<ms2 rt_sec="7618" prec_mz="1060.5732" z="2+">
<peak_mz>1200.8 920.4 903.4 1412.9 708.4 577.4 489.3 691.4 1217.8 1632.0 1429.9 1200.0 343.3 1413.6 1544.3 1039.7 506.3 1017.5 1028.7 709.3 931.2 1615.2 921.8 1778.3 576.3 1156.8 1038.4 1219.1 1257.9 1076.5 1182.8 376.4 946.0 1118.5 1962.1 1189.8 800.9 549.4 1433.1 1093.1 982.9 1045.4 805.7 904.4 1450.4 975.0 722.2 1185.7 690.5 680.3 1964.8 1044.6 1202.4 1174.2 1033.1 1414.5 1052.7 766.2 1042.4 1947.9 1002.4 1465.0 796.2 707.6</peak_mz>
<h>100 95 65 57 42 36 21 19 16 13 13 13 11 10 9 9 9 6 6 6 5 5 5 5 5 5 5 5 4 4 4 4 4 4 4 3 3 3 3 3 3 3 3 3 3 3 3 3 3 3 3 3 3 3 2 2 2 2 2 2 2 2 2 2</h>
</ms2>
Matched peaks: b1 (343.3), y1 (376.4), y2 (489.3), b2 (506.3), a3 (549.4), b3 (577.4), a4 (680.3), b4-H2O (690.5), y4 (691.4), b4 (708.4), b4 isotope (709.3), b5 (805.7), y6 (903.4), y6 isotope (904.4), b6 (920.4), b7 (1017.5), b8 (1118.5), y9-H2O (1182.8), a9 (1189.8), y9 (1200.8), b9 (1217.8), y11 (1412.9), b11 (1429.9), b13 (1632.0)
ID: [+229.1629]-IYAMPDPTVPDSDIK[+229.1629]
Est. probability: 0.99
Also possible: none close
Mods: a TMT 6/10/11-plex tag on the N-terminus and a TMT 6/10/11-plex tag on K15
Calculated mass: 2119.1277 Da
Mass error: +2.0 ppm
Bonds covered: 12 of 14
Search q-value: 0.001
Protein match: Estrogen-related receptor gamma (Esrrg, P62509)
Protein's organism: Mus musculus
Neutral mass: 2119.132 Da
Order not shown by the fragments: P10-D11, S12-D13

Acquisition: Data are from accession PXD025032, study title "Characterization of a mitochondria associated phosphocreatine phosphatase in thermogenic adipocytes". This one is from Mus musculus. The digest was prepared with trypsin. Spectra were acquired by CID fragmentation; the instrument was Orbitrap Fusion Lumos. The fragment scans are low resolution (about ±0.5 m/z).